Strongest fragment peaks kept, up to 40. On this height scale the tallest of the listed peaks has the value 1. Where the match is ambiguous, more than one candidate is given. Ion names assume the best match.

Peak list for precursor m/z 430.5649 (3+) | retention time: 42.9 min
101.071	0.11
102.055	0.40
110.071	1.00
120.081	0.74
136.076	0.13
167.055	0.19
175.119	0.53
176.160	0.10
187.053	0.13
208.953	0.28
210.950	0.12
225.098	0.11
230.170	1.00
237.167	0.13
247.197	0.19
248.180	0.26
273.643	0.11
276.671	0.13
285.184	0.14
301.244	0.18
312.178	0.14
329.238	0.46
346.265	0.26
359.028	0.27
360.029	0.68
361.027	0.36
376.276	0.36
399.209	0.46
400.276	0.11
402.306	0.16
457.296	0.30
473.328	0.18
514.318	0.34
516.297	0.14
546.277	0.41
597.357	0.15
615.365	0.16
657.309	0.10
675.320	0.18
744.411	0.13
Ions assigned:
ion	m/z
Imm-Q	101.071
Imm-E	102.055
Imm-H	110.071
Imm-F	120.081
y1	175.119
int(SH)	225.098
cleaved tag	230.170
y4^2	273.643
a1	301.244
y2	312.178
b1	329.238
y3	399.209
b2	457.296
b3	514.318
y4	546.277
b4-H2O	597.357
b4	615.365
y5-H2O	657.309
y5	675.320
b5	744.411
Candidate: (tmt)-VQGTEFSHR
Conf.: 0.99
Elemental formula: C53[13C]4H89N16[15N]O17
Theoretical neutral mass: 1288.6727 Da
Cleavages seen: 8 of 8
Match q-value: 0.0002
Taxon: Bos taurus
Stretches of unproven order: none

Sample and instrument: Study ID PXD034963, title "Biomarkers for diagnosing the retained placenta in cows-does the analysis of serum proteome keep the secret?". Sample organism: Bos taurus. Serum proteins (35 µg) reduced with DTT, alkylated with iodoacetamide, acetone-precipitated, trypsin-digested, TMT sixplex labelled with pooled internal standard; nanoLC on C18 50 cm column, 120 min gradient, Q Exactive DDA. The sample: material: serum; time: 12-24 h after calving; mixed groups: retained placenta and physiologic puerperium samples plus pooled internal standard. Protease for the digest: trypsin. The instrument in this experiment was Q Exactive.